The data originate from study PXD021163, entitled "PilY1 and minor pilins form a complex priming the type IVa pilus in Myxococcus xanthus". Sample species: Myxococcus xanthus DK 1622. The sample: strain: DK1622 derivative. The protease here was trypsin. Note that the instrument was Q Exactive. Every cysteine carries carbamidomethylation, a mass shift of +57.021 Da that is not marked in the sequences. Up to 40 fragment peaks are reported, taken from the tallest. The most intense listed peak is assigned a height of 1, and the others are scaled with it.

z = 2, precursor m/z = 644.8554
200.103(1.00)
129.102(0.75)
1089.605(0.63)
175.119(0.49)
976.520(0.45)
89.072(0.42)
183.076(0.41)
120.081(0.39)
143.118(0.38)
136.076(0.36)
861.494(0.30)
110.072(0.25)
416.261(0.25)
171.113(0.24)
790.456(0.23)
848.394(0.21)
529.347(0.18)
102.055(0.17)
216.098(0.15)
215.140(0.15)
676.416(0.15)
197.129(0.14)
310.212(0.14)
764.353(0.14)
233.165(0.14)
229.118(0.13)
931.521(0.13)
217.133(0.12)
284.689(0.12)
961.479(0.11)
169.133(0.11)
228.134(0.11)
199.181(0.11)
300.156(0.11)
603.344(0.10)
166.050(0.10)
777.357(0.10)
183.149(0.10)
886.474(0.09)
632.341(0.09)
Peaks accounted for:
mz,ion
175.12,y1
416.26,y4
529.35,y5
676.42,y6
790.46,y7
861.49,y8
976.52,y9
1089.61,y10
200.10,b2
183.08,b2-NH3
143.12,int LG-CO
171.11,int LG
229.12,int LD
300.16,int LDA
120.08,F immonium
Candidate: AQLDANFLGALR
Conf.: secure
Modifications: none; Error: +2.1 ppm; Cleavages seen: 8 of 11; Protein: Oxidoreductase, short chain dehydrogenase/reductase family (MXAN_0774, Q1DE83); Residues: 100-111; Residues the ladder does not order: A1-Q2, G9-L11